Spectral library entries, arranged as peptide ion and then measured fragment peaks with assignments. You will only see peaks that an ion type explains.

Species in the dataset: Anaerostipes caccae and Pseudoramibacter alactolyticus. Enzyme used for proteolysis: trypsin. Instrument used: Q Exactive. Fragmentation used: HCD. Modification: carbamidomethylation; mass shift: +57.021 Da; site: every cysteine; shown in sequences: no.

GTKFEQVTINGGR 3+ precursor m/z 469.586
101.07	18	immonium Q
102.06	11	immonium E
120.08	36	immonium F
131.08	9	a2
158.09	13	y1-NH3
159.08	9	b2
175.12	21	y1
187.14	36	int(TI-CO)
200.14	4	int(QV-CO)
215.11	6	y2-NH3
215.14	9	int(TI)
228.13	5	int(QV)
272.14	9	y3-NH3
289.16	24	y3
337.17	5	b6-H2O++
386.18	22	y4-NH3
403.21	100	y4
405.18	6	int(FEQ)
416.23	4	b4-H2O
434.24	8	b4
499.26	5	y5-NH3
516.29	77	y5
533.27	5	int(KFEQ)
563.28	16	b5
599.33	5	y6-H2O
600.31	6	y6-NH3
617.34	85	y6
673.33	8	b6-H2O
674.31	7	b6-NH3
691.34	30	b6
716.41	12	y7
Reliability: secure, 99%

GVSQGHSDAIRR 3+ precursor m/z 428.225
101.07	3	immonium Q
110.07	9	immonium H
112.09	4	immonium R-NH3
129.10	100	a2
157.10	20	b2
157.11	2	y1-H2O
167.09	3	int(GH-CO)
175.12	24	y1
195.09	6	int(GH)
216.10	6	int(SQ)
222.66	1	y3++
244.13	2	b3
258.17	9	y4++
314.19	2	y2-NH3
359.20	4	y6++
397.14	2	int(GHSD)
419.22	2	y7-NH3++
447.73	3	y8-NH3++
456.24	28	y8++
498.31	2	y4-NH3
511.76	8	y9-NH3++
515.34	8	y4
520.27	3	y9++
546.27	3	b11-NH3++
554.78	3	b11++
555.28	7	y10-NH3++
563.79	57	y10++
613.34	2	y5-NH3
700.37	5	y6-NH3
717.39	2	y6
952.44	3	b10
Reliability: secure, 99%